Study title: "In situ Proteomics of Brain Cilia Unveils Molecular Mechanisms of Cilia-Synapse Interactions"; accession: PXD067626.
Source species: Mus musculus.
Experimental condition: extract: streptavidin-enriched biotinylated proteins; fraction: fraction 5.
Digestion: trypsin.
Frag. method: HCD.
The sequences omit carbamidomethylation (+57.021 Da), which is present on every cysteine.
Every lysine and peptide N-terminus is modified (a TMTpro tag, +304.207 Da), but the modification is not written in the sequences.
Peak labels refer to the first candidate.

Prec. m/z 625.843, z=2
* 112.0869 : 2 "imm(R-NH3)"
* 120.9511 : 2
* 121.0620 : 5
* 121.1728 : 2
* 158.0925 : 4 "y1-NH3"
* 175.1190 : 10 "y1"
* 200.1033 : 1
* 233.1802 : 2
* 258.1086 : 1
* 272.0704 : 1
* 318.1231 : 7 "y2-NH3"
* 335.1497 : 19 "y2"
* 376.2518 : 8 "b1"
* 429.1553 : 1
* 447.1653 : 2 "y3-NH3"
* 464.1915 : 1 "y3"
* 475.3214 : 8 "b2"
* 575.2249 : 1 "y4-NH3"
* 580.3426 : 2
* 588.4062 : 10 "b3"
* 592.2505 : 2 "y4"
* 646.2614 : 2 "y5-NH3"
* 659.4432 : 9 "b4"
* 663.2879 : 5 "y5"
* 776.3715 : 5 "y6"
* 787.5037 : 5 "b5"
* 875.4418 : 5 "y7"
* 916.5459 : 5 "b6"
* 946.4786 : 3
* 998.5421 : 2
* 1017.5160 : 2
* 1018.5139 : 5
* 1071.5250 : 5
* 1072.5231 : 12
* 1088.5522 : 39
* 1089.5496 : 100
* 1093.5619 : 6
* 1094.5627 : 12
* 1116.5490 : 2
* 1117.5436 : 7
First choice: AVLAQECR
Reliability: firm, 99%
Modifications: only the fixed ones; Calculated monoisotopic mass: 1249.6773 Da; Matched intensity: 34%; From protein: Unconventional myosin-VI (Myo6, Q64331); Species: Mus musculus; Termini: one end was not made by the enzyme